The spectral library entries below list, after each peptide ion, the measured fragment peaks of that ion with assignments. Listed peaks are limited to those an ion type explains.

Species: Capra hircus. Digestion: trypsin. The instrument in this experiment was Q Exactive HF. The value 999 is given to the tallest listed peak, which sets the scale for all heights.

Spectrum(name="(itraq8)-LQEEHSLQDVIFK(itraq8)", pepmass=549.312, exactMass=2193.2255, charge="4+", mz=np.array([101.0709, 102.0551, 110.0712, 225.0982, 244.0931, 299.6952, 305.2090, 418.2917, 451.3143, 471.2507, 505.7617, 514.7675, 546.3492, 562.3007, 571.3098, 598.3815, 626.3332, 635.3390, 675.3992, 684.3381, 692.8519, 711.4672, 776.4464, 804.4367, 913.5057, 941.4863, 1028.5369]), ab=np.array([166, 68, 632, 68, 123, 123, 282, 345, 999, 503, 621, 683, 159, 178, 164, 722, 56, 201, 225, 200, 926, 93, 80, 504, 71, 147, 55]), label=["immonium Q", "immonium E", "immonium H", "int(HS)", "int(QD)", "y2(2+)", "cleaved tag", "b1", "y1", "b5(2+)", "b6-H2O(2+)", "b6(2+)", "b2", "b7-H2O(2+)", "b7(2+)", "y2", "b8-H2O(2+)", "b8(2+)", "b3", "b9-NH3(2+)", "b9(2+)", "y3", "a4", "b4", "a5", "b5", "b6"])
Match probability: 99%

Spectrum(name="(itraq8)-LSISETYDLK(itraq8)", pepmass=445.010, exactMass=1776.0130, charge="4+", mz=np.array([102.0550, 136.0758, 173.1286, 183.1128, 189.0873, 199.0720, 201.1237, 217.0823, 237.1233, 265.1177, 279.0979, 300.1194, 305.2093, 318.1290, 380.1455, 390.2988, 418.2939, 451.3151, 477.3303, 487.3156, 505.3254, 564.3984, 590.4177, 600.4017, 618.4092, 679.4265, 687.4309, 705.4418, 816.4688, 834.4839, 917.5218]), ab=np.array([149, 999, 191, 47, 150, 43, 200, 232, 230, 59, 106, 130, 198, 76, 89, 72, 459, 695, 50, 377, 398, 156, 42, 86, 126, 132, 97, 74, 33, 85, 39]), label=["immonium E", "immonium Y", "int(SI-CO)", "int(SI-H2O)", "int(SE-CO)", "int(SE-H2O)", "int(SI)", "int(SE)", "int(TY-CO)", "int(TY)", "int(YD)", "int(SET-H2O)", "cleaved tag", "int(SET)", "int(TYD)", "a1", "b1", "y1", "a2", "b2-H2O", "b2", "y2", "a3", "b3-H2O", "b3", "y3", "b4-H2O", "b4", "b5-H2O", "b5", "b6-H2O"])
Match probability: 99%

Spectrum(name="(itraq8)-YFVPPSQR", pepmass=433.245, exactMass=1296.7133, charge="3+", mz=np.array([101.0713, 112.0868, 136.0757, 158.0927, 175.1189, 185.0917, 195.1137, 216.0967, 244.1343, 282.1448, 286.1514, 292.6617, 303.1738, 372.1985, 373.1846, 390.2091, 410.2030, 440.2788, 468.2729, 470.2354, 487.2623, 566.3051, 567.2875, 584.3152, 587.3474, 615.3416, 683.3839, 714.4177]), ab=np.array([44, 31, 130, 42, 251, 34, 26, 81, 87, 25, 56, 200, 27, 28, 34, 121, 53, 266, 999, 122, 734, 32, 135, 726, 276, 288, 29, 26]), label=["immonium Q", "immonium R-NH3", "immonium Y", "y1-NH3", "y1", "int(PS)", "int(PP)", "int(SQ)", "y4(2+)", "int(PPS)", "y2-NH3", "y5(2+)", "y2", "y3-H2O", "y3-NH3", "y3", "int(PPSQ)", "a1", "b1", "y4-NH3", "y4", "y5-H2O", "y5-NH3", "y5", "a2", "b2", "y6", "b3"])
Match probability: 99%

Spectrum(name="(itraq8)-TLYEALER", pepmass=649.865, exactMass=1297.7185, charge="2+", mz=np.array([102.0553, 112.0869, 136.0756, 158.0927, 175.1192, 287.1368, 304.1610, 406.2575, 488.2839, 519.3396, 617.3203, 682.4006, 780.3836, 811.4557, 882.4867, 893.4698]), ab=np.array([291, 99, 969, 124, 999, 150, 113, 204, 423, 365, 132, 178, 246, 228, 211, 376]), label=["immonium E", "immonium R-NH3", "immonium Y", "y1-NH3", "y1", "y2-NH3", "y2", "b1", "y4", "b2", "y5", "b3", "y6", "b4", "b5", "y7"])
Match probability: 99%

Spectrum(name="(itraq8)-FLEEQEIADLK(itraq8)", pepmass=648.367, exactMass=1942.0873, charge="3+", mz=np.array([101.0713, 102.0552, 424.2863, 451.3184, 537.3672, 564.3981, 565.3618, 679.4323, 694.4046, 823.4551, 951.5119, 1080.5507]), ab=np.array([183, 442, 110, 463, 298, 310, 999, 199, 378, 222, 299, 240]), label=["immonium Q", "immonium E", "a1", "y1", "a2", "y2", "b2", "y3", "b3", "b4", "b5", "b6"])
Match probability: 98%

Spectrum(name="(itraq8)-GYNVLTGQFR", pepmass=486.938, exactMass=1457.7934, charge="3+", mz=np.array([101.0709, 112.0872, 136.0758, 158.0923, 159.0763, 175.1190, 186.0889, 187.1448, 215.1406, 305.1614, 305.2097, 322.1873, 362.2310, 497.2986, 507.2670, 525.2943, 591.2930, 608.3157, 611.3414, 639.3370, 703.3916, 710.4091, 721.3971, 738.4053, 820.4716]), ab=np.array([220, 67, 650, 132, 52, 280, 84, 126, 52, 167, 234, 64, 683, 241, 302, 389, 49, 648, 128, 999, 94, 92, 314, 109, 46]), label=["immonium Q", "immonium R-NH3", "immonium Y", "y1-NH3", "int(TG)", "y1", "int(GQ)", "int(LT-CO)", "int(LT)", "y2-NH3", "cleaved tag", "y2", "b1", "a2", "y4", "b2", "y5-NH3", "y5", "a3", "b3", "y6-H2O", "a4", "y6", "b4", "y7"])
Match probability: 99%